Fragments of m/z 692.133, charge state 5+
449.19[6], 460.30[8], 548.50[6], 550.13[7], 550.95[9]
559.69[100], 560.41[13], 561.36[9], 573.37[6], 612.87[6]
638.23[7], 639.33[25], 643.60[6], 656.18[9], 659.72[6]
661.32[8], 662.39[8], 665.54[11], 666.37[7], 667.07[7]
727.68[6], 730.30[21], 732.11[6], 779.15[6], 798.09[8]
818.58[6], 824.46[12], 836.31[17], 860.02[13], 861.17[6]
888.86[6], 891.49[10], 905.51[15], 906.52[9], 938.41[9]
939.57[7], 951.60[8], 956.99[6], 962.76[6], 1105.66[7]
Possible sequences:
- QFC(+57.02)HSGYANGFALKVEPSQFGRDDTALN(+0.98)GIR | medium
Precursor neutral mass: 3455.629 Da
Labelled peaks: 460.30: y4, 824.46: y15++, 938.41: y17++, 730.30: y20+++, 836.31: y23+++, 860.02: y24+++, 951.60: b8, 905.51: b16++, 665.54: b18+++

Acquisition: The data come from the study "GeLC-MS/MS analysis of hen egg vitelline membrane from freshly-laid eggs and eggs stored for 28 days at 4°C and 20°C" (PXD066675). Species of origin: Gallus gallus. Proteolytic enzyme: trypsin. The instrument was LTQ Orbitrap Velos. The fragment scans are low resolution (about ±0.5 m/z).